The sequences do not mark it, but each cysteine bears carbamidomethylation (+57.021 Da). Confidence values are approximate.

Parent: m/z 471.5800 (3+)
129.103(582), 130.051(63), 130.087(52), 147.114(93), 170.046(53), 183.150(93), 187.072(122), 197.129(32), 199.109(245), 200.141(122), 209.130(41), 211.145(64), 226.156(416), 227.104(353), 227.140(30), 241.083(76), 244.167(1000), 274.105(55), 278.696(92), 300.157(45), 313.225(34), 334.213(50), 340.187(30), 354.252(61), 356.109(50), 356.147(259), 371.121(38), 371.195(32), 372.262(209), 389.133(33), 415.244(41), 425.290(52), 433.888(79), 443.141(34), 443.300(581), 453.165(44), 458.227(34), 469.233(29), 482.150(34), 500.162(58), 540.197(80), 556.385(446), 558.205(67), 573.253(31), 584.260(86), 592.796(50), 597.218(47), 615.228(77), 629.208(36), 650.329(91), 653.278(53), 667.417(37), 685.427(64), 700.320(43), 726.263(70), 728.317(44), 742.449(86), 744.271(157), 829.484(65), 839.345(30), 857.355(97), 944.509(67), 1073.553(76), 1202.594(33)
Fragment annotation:
129.10 → y1-H2O
130.09 → y1-NH3
147.11 → y1
183.15 → a2
187.07 → internal GE
199.11 → internal PE-CO
200.14 → internal AK
211.15 → b2
226.16 → y2-H2O
227.10 → internal PE
227.14 → y2-NH3
244.17 → y2
274.11 → internal SGE
278.70 → y5++
300.16 → internal GEL
313.23 → internal LAK
334.21 → y6-H2O++
340.19 → b3
354.25 → y3-H2O
356.15 → internal PEE
371.20 → internal GELA
372.26 → y3
389.13 → internal EDSG
415.24 → y8++
425.29 → y4-H2O
433.89 → y12+++
443.30 → y4
469.23 → b4
556.39 → y5
558.21 → internal PEEDS
584.26 → b5
592.80 → y11-H2O++
615.23 → internal PEEDSG
650.33 → y12++
653.28 → b6-H2O
667.42 → y6-H2O
685.43 → y6
700.32 → a7
728.32 → b7
742.45 → y7
829.48 → y8
839.35 → b8-H2O
857.36 → b8
944.51 → y9
1073.55 → y10
1202.59 → y11
Candidates:
  LPEEDSGELAKPK: 90%
Modifications: none | Elemental formula: C61H101N15O23 | Calculated monoisotopic mass: 1411.7195 Da | Share of listed intensity explained: 87% | Cleavages seen: 12 of 12 | Source protein: Serine-threonine kinase receptor-associated protein (STRAP, Q9Y3F4) | Residues: 307-319 | Protein's organism: Homo sapiens

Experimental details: Source organism: Homo sapiens. Tandem mass spectra were obtained by HCD.